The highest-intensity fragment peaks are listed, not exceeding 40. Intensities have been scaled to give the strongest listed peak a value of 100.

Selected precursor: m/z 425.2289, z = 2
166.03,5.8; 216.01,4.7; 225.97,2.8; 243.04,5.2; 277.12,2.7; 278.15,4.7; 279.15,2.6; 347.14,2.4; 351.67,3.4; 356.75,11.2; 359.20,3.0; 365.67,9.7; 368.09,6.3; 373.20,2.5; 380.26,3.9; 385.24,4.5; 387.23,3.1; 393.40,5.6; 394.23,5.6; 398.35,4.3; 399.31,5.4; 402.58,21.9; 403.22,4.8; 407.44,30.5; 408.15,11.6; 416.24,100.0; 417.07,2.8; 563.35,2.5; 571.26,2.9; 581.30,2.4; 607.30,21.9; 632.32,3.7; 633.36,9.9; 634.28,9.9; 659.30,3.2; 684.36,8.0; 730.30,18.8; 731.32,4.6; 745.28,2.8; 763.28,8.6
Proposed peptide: NQKVTIM(ox)
Probability: 98%
Mods: oxidation on M7
Chemical formula: C35H64N10O12S
Share of listed intensity explained: 41%
Bonds covered: 4 of 6
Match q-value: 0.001
Observed mass: 848.443 Da
Cleavage: one end was not made by the enzyme
Peaks accounted for: 166.03: y1, 225.97: b2-NH3, 243.04: b2, 380.26: y3, 416.24: parent-H2O²⁺, 571.26: b5, 607.30: y5, 684.36: b6

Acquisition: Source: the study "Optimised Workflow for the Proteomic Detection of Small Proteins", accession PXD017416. Sample conditions: organism: Bacillus subtilis; strain: 168 trp+; material: cells; extract: Arg-C digest; method: LTQ Orbitrap Elite, CID. The spectra were recorded with CID fragmentation. Fragments were measured at unit resolution, so match them within 0.5 m/z.